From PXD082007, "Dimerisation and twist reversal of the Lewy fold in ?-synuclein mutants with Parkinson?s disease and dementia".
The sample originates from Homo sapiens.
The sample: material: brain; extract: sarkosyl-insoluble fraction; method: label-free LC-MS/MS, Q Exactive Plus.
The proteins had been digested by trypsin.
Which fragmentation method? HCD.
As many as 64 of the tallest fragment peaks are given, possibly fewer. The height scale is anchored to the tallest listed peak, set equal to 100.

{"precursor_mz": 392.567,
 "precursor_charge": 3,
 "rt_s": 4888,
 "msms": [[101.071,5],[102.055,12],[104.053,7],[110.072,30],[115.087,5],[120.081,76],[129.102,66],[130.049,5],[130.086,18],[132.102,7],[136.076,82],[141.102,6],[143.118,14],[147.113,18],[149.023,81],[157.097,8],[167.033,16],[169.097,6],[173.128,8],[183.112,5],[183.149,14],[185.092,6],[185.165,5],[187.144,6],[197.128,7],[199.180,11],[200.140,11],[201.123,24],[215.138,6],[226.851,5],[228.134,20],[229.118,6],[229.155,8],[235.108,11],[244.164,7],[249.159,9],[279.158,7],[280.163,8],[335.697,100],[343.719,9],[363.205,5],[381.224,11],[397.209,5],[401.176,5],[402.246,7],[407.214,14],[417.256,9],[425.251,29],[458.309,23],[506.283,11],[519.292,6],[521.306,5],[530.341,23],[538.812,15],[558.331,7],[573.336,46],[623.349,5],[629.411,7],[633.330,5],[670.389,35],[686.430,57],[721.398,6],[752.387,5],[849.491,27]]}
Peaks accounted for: 129.102 -> a2; 130.086 -> y1-NH3; 136.076 -> imm Y; 147.113 -> y1; 157.097 -> b2; 228.134 -> internal GGI; 343.719 -> y6^2+; 417.256 -> y3; 425.251 -> y7^2+; 530.341 -> y4; 538.812 -> y10^2+; 629.411 -> y5; 686.430 -> y6; 849.491 -> y7
Leading candidate: VGGIYGVLNRK 0.99
Theoretical neutral mass: 1174.6822 Da | Intensity explained: 35% | Cleavages seen: 8 of 10 | Organism: Homo sapiens | Neutral mass: 1174.679 Da | Cleavage: one end was not made by the enzyme | Order not shown by the fragments: G3-I4, N9-R10